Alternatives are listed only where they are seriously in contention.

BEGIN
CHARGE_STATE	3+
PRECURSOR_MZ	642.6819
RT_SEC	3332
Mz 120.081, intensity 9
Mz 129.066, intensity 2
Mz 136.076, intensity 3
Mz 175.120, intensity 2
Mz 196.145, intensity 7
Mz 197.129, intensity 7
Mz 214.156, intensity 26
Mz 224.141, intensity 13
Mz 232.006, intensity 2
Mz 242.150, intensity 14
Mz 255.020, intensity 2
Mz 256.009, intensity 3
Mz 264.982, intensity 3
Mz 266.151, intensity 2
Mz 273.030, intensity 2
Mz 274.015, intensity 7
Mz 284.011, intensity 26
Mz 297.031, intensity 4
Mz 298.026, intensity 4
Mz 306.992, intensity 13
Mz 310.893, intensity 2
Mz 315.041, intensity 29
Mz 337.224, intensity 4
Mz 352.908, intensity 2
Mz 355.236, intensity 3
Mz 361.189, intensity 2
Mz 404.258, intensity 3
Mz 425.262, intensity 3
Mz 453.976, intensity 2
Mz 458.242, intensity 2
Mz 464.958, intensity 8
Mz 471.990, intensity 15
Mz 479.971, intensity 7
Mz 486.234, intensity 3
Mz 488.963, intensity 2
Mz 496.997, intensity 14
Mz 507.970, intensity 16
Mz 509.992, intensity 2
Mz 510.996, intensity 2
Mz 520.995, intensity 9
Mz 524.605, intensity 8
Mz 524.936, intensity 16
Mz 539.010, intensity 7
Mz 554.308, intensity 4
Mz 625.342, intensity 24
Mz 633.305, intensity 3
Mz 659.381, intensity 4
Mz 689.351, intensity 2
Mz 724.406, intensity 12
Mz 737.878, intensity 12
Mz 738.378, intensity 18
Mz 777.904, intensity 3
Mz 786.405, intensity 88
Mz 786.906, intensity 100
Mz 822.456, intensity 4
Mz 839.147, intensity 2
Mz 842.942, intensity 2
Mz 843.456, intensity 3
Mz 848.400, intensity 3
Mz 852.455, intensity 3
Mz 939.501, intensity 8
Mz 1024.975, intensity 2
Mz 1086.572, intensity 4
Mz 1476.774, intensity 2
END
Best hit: QIIPPAGYFSQVAEHIR - 0.99
Modifications: none | Molecular formula: C89H136N24O24 | Monoisotopic mass: 1925.0159 Da | Precursor mass error: +4.1 ppm | Bond coverage: 11 of 16 | Source protein: 5-phosphohydroxy-L-lysine phospho-lyase (PHYKPL, Q8IUZ5) | Position in protein: 221-237 | Measured neutral mass: 1925.024 Da | Order not fixed by the main ion series: Q1-I2, A6-Y8, S10-Q11, H15-I16
Labelled peaks: imm. F (120.081); imm. Y (136.076); y1 (175.120); a2 (214.156); b2-H2O (224.141); b2 (242.150); int. PPA (266.151); b3-H2O (337.224); b3 (355.236); y3 (425.262); int. PPAGY (486.234); y14^3+ (524.605); y4 (554.308); y5 (625.342); int. PPAGYF (633.305); b7-H2O (659.381); y12^2+ (689.351); y6 (724.406); y13^2+ (737.878); y13^2+ 13C (738.378); y14^2+ (786.405); y14^2+ 13C (786.906); b8-H2O (822.456); y15^2+ (842.942); y8 (939.501); y9 (1086.572)

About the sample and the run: Sample species: Homo sapiens. Ion dissociation was performed by HCD.